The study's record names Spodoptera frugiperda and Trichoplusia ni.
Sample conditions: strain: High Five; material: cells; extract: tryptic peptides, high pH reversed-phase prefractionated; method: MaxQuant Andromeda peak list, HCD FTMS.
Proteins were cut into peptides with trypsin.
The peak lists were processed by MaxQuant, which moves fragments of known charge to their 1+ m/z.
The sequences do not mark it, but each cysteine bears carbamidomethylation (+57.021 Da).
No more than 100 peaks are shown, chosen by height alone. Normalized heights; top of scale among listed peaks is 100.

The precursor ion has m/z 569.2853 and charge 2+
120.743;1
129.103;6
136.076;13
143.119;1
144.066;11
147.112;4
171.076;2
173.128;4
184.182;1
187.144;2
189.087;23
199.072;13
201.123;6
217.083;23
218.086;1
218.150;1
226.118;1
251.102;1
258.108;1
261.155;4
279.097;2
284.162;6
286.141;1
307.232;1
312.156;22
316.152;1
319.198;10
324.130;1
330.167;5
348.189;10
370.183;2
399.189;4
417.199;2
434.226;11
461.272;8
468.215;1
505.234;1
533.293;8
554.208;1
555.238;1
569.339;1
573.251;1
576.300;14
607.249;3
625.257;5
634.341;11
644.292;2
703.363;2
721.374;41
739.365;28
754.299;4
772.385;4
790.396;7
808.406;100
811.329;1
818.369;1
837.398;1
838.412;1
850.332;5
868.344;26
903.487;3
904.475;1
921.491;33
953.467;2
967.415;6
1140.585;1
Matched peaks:
147.112	y1
218.150	y2
319.198	y3
434.226	y4
533.293	y5
634.341	y6
721.374	y7
808.406	y8
921.491	y9
217.083	b2
330.167	b3
417.199	b4
129.103	y1-H2O
201.123	y2-NH3
703.363	y7-H2O
790.396	y8-H2O
903.487	y9-H2O
199.072	b2-H2O
312.156	b3-H2O
399.189	b4-H2O
189.087	a2
316.152	internal TVD
218.086	b2 iso1
Top hit: DTLSSTVDTAK
Assignment confidence: 99%
Also possible: none close
Elemental formula: C46H80N12O21
Precursor error: -0.0 ppm
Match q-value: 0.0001
Organism: Trichoplusia ni
Order not fixed by the main ion series: D1-T2